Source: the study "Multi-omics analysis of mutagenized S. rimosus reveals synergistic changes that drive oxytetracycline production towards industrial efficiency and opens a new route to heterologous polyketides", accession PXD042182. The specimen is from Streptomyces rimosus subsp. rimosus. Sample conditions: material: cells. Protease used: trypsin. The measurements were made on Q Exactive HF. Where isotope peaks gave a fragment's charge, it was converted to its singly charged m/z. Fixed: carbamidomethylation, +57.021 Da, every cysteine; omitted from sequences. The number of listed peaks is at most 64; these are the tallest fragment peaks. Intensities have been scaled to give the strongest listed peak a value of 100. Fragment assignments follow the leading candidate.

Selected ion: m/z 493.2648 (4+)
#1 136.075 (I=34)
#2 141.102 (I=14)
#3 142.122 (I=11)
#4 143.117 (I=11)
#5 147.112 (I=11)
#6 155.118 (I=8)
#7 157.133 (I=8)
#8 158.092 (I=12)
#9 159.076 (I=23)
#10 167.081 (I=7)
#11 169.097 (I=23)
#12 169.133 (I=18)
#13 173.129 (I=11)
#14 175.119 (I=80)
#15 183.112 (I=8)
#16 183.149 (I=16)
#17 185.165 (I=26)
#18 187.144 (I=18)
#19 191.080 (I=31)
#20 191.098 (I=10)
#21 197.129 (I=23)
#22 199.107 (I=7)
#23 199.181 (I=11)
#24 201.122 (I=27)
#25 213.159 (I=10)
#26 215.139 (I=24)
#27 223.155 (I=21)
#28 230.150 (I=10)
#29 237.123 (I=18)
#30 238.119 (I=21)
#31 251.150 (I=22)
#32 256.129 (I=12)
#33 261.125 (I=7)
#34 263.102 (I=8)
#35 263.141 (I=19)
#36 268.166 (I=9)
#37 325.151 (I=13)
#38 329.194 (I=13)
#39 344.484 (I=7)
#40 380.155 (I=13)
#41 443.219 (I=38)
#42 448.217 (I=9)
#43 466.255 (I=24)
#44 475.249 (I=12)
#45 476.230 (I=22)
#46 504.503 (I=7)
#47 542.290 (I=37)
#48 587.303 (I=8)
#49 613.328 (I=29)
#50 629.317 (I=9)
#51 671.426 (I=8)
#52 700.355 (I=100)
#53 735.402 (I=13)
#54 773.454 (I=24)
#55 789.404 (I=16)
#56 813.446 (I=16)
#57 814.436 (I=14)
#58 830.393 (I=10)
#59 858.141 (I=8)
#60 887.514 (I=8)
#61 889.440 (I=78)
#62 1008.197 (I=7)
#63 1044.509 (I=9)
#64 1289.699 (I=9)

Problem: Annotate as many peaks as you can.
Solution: 175.12 (y1), 443.22 (y3), 542.29 (y4), 613.33 (y5), 700.36 (y6), 813.45 (y7), 814.44 (y14^2), 215.14 (b2), 1044.51 (b10), 158.09 (y1-NH3), 197.13 (b2-H2O), 187.14 (a2)

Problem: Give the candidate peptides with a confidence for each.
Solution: ITGADLTKDELLSAVMHR
Conf.: almost certain

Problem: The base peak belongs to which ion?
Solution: m/z 700.355 is labelled y6, which refers to the last 6 residues (SAVMHR), charge 1+.

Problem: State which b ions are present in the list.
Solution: b2 and b10.

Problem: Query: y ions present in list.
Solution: y1, y3, y4, y5, y6, y7 and y14.

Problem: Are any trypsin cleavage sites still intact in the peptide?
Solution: The enzyme failed to cut after K8, giving a count of 1.